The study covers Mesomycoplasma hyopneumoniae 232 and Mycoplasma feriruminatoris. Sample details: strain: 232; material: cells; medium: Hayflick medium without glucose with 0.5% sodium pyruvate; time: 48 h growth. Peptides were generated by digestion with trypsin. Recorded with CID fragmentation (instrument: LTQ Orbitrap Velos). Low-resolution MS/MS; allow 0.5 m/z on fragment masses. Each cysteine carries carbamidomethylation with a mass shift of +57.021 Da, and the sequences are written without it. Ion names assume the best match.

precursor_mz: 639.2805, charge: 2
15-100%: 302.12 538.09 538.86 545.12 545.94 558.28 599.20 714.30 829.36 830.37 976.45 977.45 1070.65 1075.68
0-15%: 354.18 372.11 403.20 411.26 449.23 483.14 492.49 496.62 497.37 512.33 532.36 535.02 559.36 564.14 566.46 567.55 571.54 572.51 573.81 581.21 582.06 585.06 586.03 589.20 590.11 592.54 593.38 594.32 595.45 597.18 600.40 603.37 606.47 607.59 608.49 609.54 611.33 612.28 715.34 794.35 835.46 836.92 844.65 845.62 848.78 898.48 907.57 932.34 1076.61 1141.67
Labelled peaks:
  976.45 y8
  829.36 y7
  714.30 y6
  302.12 b3
  830.37 y7 isotope
  977.45 y8 isotope
  599.20 y5
  564.14 b5
  449.23 b4
  512.33 y4
  411.26 y3
  715.34 y6 isotope
  581.21 y5-H2O
Top candidate: SDVFDN[+0.9840]STTYK [0.98]
Mods: deamidation on N6
Formula: C55H80N12O23
Precursor error: +0.4 ppm
Organism: Mesomycoplasma hyopneumoniae
Observed mass: 1276.546 Da
Residues the ladder does not order: S1-V3, T9-K11